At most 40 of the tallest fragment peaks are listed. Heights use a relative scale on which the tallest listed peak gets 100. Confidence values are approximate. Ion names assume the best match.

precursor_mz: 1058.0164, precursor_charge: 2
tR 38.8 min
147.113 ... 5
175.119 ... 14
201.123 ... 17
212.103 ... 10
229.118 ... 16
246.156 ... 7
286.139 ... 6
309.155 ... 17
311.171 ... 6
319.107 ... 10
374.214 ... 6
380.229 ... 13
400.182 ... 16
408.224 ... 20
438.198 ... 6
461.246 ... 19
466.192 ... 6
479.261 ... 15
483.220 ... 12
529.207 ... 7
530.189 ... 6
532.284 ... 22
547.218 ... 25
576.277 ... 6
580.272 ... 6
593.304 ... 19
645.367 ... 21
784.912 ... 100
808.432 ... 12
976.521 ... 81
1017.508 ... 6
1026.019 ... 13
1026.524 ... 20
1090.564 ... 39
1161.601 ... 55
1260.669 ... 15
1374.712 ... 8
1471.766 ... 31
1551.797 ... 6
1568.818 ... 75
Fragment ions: y1 175.119, a2 201.123, internal-PN 212.103, b2 229.118, y2 246.156, b3 286.139, internal-PPN 309.155, internal-PNV 311.171, internal-GNM(+15.99) 319.107, y3 374.214, b4 400.182, internal-PPNV 408.224, y4 461.246, internal-PPNVA 479.261, b5-CH4SO 483.220, b5-H2O 529.207, b5-NH3 530.189, y5 532.284, b5 547.218, b6-CH4SO 580.272, internal-PPNVAN 593.304, y6 645.367, y15²⁺ 784.912, y7 808.432, y9 976.521, p-CH4SO²⁺ 1026.019, p-CH4SO²⁺+i 1026.524, y10 1090.564, y11 1161.601, y12 1260.669, y13 1374.712, y14 1471.766, y15-NH3 1551.797, y15 1568.818
Call: DLGNM(+15.99)PPNVANPAYLASQAR (0.99)
Mods: oxidation on M5; Formula: C90H143N27O30S; Precursor error: -1.5 ppm; Share of listed intensity explained: 95%; Protein's organism: Aliivibrio salmonicida; Precursor neutral mass: 2114.018 Da

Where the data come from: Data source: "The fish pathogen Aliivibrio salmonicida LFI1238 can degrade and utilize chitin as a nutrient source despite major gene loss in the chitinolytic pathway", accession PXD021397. Sample organism: Aliivibrio salmonicida LFI1238. The sample: strain: LFI1238; medium: minimal medium with 1% beta-chitin as sole carbon source; time: mid-exponential phase. For digestion, trypsin was used. Peptides were fragmented with HCD and the spectra were recorded on Q Exactive.